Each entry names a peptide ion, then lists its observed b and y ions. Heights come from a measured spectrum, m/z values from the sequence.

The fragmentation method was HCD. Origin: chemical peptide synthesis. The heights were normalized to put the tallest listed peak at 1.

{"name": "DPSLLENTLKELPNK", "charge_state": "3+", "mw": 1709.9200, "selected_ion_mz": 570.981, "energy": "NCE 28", "masses": [147.11, 213.09, 261.16, 300.12, 358.21, 364.72, 413.20, 471.29, 471.78, 526.29, 528.81, 593.33, 600.34, 620.82, 649.87, 655.33, 706.41, 725.89, 728.43, 749.93, 782.91, 798.45, 841.51, 870.42, 942.56, 983.50, 1056.60, 1185.65, 1240.64, 1298.73, 1353.73], "heights": [0.04, 0.18, 0.02, 0.16, 0.15, 0.01, 0.04, 0.05, 0.02, 0.04, 0.11, 0.34, 0.05, 0.02, 1.00, 0.01, 0.35, 0.01, 0.07, 0.68, 0.01, 0.04, 0.03, 0.01, 0.03, 0.01, 0.03, 0.02, 0.01, 0.01, 0.01], "label": ["y1", "b2", "y2", "b3", "y3", "y6²⁺", "b4", "y4", "y8²⁺", "b5", "y9²⁺", "y10²⁺", "y5", "b11²⁺", "y11²⁺", "b6", "y12²⁺", "b13²⁺", "y6", "y13²⁺", "b14²⁺", "y14²⁺", "y7", "b8", "y8", "b9", "y9", "y10", "b11", "y11", "b12"]}

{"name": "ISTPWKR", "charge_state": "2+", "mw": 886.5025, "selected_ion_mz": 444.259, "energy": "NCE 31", "masses": [175.12, 201.12, 293.68, 303.21, 344.20, 387.72, 489.29, 586.35, 687.39, 713.40, 774.43], "heights": [0.51, 0.26, 0.39, 0.07, 0.29, 0.13, 0.15, 1.00, 0.37, 0.06, 0.78], "label": ["y1", "b2", "y4²⁺", "y2", "y5²⁺", "y6²⁺", "y3", "y4", "y5", "b6", "y6"]}

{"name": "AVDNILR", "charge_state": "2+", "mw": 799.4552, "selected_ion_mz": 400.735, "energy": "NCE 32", "masses": [171.11, 175.12, 286.14, 288.20, 365.22, 400.18, 401.29, 513.27, 515.33, 630.36, 729.43], "heights": [0.16, 0.20, 0.02, 0.10, 0.01, 0.01, 0.07, 0.01, 0.34, 1.00, 0.05], "label": ["b2", "y1", "b3", "y2", "y6²⁺", "b4", "y3", "b5", "y4", "y5", "y6"]}

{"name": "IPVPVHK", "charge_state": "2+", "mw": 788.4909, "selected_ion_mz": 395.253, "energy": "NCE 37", "masses": [147.11, 211.14, 240.65, 284.17, 383.24, 480.29, 579.36, 676.41], "heights": [0.22, 0.11, 0.05, 0.69, 0.08, 1.00, 0.11, 0.10], "label": ["y1", "b2", "y4²⁺", "y2", "y3", "y4", "y5", "y6"]}